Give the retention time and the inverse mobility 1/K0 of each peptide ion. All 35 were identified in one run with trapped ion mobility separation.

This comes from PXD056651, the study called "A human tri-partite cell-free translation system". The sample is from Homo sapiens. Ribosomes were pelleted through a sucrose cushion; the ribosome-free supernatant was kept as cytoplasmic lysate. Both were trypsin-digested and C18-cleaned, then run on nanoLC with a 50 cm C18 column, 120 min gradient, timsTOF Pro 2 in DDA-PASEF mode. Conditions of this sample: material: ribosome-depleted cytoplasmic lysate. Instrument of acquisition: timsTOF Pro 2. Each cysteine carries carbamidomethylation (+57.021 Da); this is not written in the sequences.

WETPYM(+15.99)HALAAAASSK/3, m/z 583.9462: 58.5 min, 1/K0 0.817
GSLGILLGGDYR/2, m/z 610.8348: 78.8 min, 1/K0 0.938
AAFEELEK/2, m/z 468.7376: 38.4 min, 1/K0 0.813
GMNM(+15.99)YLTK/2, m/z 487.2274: 32.5 min, 1/K0 0.810
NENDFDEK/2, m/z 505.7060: 13.1 min, 1/K0 0.819
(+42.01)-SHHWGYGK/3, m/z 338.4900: 17.0 min, 1/K0 0.693
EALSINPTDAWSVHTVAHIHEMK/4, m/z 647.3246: 69.6 min, 1/K0 0.906
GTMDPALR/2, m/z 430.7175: 28.9 min, 1/K0 0.776
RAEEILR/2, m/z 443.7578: 16.5 min, 1/K0 0.797
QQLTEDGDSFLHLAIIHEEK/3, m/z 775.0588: 79.2 min, 1/K0 1.020
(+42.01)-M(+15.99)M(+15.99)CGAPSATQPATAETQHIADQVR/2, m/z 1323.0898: 57.4 min, 1/K0 1.302
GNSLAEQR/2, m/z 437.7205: 10.8 min, 1/K0 0.772
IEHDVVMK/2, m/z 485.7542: 18.6 min, 1/K0 0.806
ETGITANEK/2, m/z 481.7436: 12.9 min, 1/K0 0.803
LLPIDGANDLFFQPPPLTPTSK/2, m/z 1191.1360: 104.5 min, 1/K0 1.314
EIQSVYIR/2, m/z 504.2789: 43.5 min, 1/K0 0.834
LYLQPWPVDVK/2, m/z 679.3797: 88.6 min, 1/K0 0.965
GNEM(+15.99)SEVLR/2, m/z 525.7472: 20.4 min, 1/K0 0.836
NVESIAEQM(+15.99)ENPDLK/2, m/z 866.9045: 46.3 min, 1/K0 1.030
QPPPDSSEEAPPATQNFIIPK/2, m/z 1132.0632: 71.6 min, 1/K0 1.204
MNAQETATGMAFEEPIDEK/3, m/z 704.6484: 66.9 min, 1/K0 0.960
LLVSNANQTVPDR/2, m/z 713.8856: 43.7 min, 1/K0 0.987
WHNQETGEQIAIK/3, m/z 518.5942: 34.4 min, 1/K0 0.802
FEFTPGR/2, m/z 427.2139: 45.9 min, 1/K0 0.777
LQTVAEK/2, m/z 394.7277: 13.7 min, 1/K0 0.733
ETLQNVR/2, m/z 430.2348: 17.5 min, 1/K0 0.783
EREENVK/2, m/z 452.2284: 3.6 min, 1/K0 0.779
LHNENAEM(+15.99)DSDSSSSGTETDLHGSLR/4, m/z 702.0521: 26.3 min, 1/K0 0.896
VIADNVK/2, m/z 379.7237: 16.3 min, 1/K0 0.729
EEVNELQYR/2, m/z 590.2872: 34.5 min, 1/K0 0.879
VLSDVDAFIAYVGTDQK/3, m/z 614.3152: 97.2 min, 1/K0 0.919
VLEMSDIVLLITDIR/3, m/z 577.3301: 105.8 min, 1/K0 0.844
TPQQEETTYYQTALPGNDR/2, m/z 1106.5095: 53.2 min, 1/K0 1.177
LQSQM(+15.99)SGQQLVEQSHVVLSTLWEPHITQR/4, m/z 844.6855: 89.6 min, 1/K0 1.052
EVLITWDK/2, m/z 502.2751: 64.1 min, 1/K0 0.823